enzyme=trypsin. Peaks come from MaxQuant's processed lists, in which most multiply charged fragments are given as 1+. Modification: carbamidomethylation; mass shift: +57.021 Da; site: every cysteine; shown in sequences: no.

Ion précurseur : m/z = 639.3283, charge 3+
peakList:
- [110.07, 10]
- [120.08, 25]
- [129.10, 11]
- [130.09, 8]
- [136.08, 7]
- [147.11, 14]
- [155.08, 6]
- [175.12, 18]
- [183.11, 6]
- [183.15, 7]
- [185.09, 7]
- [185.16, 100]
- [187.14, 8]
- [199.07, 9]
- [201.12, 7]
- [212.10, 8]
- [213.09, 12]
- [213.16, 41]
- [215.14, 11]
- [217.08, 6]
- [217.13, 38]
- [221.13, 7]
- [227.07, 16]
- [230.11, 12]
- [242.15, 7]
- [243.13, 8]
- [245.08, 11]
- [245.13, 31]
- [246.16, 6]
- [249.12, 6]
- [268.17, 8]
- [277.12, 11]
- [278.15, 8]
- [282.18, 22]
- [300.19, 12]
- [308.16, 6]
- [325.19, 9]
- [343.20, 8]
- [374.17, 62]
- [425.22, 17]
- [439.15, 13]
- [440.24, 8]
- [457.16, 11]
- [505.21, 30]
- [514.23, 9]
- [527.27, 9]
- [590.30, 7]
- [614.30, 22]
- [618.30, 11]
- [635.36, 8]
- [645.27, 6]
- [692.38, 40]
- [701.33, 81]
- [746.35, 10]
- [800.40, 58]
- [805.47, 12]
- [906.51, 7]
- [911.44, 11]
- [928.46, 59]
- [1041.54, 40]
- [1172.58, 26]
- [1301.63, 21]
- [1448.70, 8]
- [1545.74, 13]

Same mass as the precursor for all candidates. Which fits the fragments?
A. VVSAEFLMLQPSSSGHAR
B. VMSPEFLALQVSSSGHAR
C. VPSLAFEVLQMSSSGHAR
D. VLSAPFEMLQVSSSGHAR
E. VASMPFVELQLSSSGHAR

It is D, VLSAPFEMLQVSSSGHAR.

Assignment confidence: 99%
Assigned peaks:
110.07  immonium H
120.08  immonium F
175.12  y1
183.11  internal LS-18
185.16  a2
201.12  internal LS
213.16  b2
217.13  internal PF-28
242.15  internal LQ
245.13  internal PF
246.16  y2
249.12  internal FE-28
277.12  internal FE
282.18  b3-18
300.19  b3
374.17  internal PFE
440.24  y4
505.21  internal PFEM
527.27  y5
614.30  y6
618.30  internal PFEML
701.33  y7
746.35  internal PFEMLQ
800.40  y8
911.44  y9-17
928.46  y9
1041.54  y10
1172.58  y11
1301.63  y12
1448.70  y13
1545.74  y14